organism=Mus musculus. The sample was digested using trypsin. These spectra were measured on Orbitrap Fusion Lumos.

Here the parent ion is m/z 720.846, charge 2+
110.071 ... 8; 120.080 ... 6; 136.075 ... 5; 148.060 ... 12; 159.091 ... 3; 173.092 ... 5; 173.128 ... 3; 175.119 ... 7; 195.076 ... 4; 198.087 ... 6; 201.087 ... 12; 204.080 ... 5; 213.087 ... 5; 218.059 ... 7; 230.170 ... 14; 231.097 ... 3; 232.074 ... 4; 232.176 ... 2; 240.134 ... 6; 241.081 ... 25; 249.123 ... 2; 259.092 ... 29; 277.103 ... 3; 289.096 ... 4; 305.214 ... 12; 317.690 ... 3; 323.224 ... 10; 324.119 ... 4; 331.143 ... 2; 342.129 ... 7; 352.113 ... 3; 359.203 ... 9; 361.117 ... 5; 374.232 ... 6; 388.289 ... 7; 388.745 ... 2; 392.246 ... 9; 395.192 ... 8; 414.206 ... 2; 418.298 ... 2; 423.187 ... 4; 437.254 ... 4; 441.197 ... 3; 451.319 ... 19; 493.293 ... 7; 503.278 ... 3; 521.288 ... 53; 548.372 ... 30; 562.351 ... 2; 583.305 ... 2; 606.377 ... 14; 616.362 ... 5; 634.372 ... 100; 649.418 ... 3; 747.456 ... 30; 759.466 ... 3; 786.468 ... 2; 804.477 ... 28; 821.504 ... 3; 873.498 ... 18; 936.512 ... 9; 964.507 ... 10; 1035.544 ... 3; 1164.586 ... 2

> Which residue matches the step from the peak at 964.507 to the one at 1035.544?
Peak-to-peak difference 71.037; matches alanine (A), residue mass 71.037.

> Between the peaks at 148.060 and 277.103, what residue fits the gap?
Between the peaks lies a gap of 129.043, matching glutamate (E), for which the residue mass is 129.043.

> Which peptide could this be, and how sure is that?
[+304.2071]-SELLGC[+57.0215]AEEE (99%)

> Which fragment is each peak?
634.372 (b(3)); 521.288 (b(2)); 747.456 (b(4)); 259.092 (y(2)-18); 804.477 (b(5)); 606.377 (a(3)); 148.060 (y(1)); 305.214 (intact tag); 201.087 (int(AE)); 964.507 (b(6)); 936.512 (a(6)); 392.246 (b(1)); 493.293 (a(2)); 218.059 (int(GC[+57.0215])); 616.362 (b(3)-18); 173.092 (int(AE-28)); 204.080 (int(C[+57.0215]A-28)); 361.117 (int(C[+57.0215]AE)); 289.096 (int(GC[+57.0215]A)); 232.074 (int(C[+57.0215]A)); 277.103 (y(2)); 1035.544 (b(7)); 503.278 (b(2)-18); 786.468 (b(5)-18); 331.143 (int(LGC[+57.0215])); 1164.586 (b(8))